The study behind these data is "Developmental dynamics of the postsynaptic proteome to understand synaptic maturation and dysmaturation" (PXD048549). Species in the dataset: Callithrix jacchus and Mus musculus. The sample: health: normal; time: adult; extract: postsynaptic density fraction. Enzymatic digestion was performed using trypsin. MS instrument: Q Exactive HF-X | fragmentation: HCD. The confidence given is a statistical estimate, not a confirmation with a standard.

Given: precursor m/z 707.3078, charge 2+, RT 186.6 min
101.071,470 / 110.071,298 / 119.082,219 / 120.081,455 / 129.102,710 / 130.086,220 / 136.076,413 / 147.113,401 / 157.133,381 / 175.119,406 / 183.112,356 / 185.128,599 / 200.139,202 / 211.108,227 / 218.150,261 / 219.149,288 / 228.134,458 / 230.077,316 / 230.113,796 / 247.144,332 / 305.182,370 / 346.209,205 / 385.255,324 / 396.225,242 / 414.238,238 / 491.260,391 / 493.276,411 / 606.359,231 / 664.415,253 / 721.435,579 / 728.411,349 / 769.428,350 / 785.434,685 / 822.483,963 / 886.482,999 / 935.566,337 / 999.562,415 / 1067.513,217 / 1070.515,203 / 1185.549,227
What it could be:
- DNQC(cm)QYIWGTK 0.90
Theoretical neutral mass: 1412.6031 Da | Precursor mass error: -1.4 ppm | Explained intensity: 21% | Cleavages seen: 4 of 10 | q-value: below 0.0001
Assignments: y1 147.113 | y3 305.182 | y4 491.260 | b2 230.077 | y1-H2O 129.102 | y1-NH3 130.086 | immonium Q 101.071 | immonium Y 136.076
Probably mixed in: LATQLTGPVM(ox)PIR (2+), giving y1 175.119 | b2 185.128 | y3 385.255 | b4 414.238 | y6 728.411 | y7 785.434 | y8 886.482 | y9 999.562